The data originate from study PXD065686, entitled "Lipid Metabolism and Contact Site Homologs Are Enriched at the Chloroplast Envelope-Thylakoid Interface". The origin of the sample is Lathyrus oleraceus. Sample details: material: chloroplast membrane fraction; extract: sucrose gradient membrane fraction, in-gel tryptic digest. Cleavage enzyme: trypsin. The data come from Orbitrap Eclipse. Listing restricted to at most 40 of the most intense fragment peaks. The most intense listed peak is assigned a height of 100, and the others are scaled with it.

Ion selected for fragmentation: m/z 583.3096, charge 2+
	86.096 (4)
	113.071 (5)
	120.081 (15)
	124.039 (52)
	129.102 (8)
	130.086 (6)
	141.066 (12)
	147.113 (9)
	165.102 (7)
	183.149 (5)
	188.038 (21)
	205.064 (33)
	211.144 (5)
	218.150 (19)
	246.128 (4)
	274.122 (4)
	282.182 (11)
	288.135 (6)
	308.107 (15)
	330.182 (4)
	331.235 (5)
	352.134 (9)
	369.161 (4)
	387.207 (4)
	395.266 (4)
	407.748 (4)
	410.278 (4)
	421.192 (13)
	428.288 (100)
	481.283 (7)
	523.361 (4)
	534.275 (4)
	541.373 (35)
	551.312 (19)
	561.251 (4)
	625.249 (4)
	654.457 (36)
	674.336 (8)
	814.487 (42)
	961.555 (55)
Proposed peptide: GM(ox)FC(cam)ILPLAK (0.99)
Molecular formula: C53H88N12O13S2 | Bond coverage: 8 of 9 | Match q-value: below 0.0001 | Protein: Uncharacterized protein (KIW84_034573, A0A9D4Y346) | Organism: Pisum sativum | Measured neutral mass: 1164.605 Da | Residues the ladder does not order: G1-M2
Assignments: {"86.096": "imm(L/I)", "120.081": "imm(F)", "129.102": "y1-18", "130.086": "y1-17", "141.066": "b2-64", "147.113": "y1", "183.149": "internal-LP-28", "205.064": "b2", "211.144": "internal-LP", "218.150": "y2", "246.128": "internal-C(cam)I-28", "274.122": "internal-C(cam)I", "282.182": "internal-PLA", "288.135": "b3-64", "308.107": "internal-FC(cam)", "331.235": "y3", "352.134": "b3", "387.207": "internal-C(cam)IL", "395.266": "internal-LPLA", "407.748": "y7^2", "410.278": "y4-18", "421.192": "internal-FC(cam)I", "428.288": "y4", "481.283": "y8^2", "534.275": "internal-FC(cam)IL", "541.373": "y5", "551.312": "precursor-64^2", "561.251": "b5-64", "625.249": "b5", "654.457": "y6", "674.336": "b6-64", "814.487": "y7", "961.555": "y8"}